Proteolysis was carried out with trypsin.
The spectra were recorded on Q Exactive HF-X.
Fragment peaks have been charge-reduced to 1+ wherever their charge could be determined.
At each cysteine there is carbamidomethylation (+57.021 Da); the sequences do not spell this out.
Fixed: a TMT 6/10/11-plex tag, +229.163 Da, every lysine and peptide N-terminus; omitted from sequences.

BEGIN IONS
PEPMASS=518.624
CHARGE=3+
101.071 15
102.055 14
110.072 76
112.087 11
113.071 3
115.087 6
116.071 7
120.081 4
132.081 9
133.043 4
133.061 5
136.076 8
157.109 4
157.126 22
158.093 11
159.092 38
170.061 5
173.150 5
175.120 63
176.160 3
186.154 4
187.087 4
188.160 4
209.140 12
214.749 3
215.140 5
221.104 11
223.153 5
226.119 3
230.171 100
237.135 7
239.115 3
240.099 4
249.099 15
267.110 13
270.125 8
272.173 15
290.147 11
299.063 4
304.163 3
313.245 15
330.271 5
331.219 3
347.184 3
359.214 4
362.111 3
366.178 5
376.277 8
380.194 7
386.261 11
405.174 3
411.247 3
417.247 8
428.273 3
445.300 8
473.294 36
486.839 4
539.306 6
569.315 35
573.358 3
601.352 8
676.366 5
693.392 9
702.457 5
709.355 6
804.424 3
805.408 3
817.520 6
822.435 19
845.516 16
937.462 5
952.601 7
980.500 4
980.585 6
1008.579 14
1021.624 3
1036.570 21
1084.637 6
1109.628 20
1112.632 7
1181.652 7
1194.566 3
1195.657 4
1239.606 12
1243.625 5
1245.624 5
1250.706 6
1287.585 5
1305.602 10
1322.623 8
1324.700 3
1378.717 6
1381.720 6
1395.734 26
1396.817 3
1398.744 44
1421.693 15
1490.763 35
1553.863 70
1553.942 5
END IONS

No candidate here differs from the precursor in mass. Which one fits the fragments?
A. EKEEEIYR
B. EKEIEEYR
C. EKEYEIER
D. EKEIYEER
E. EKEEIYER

Candidate C. The matched b and y ions number 5 for A, 5 for B, 10 for C, 7 for D and 7 for E.

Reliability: 99%
Explained peaks: 230.171 [whole tag]; 1553.863 [p]; 175.120 [y1]; 569.315 [b5²⁺]; 845.516 [b3]; 1008.579 [b4]; 102.055 [imm(E)]; 112.087 [imm(R-NH3)]; 158.093 [y1-NH3]; 417.247 [y3]; 136.076 [imm(Y)]; 1250.706 [b6]; 709.355 [y5]; 817.520 [a3]; 980.585 [a4]; 1195.657 [y7]; 157.109 [y1-H2O]; 359.214 [b1]; 304.163 [y2]; 331.219 [a1]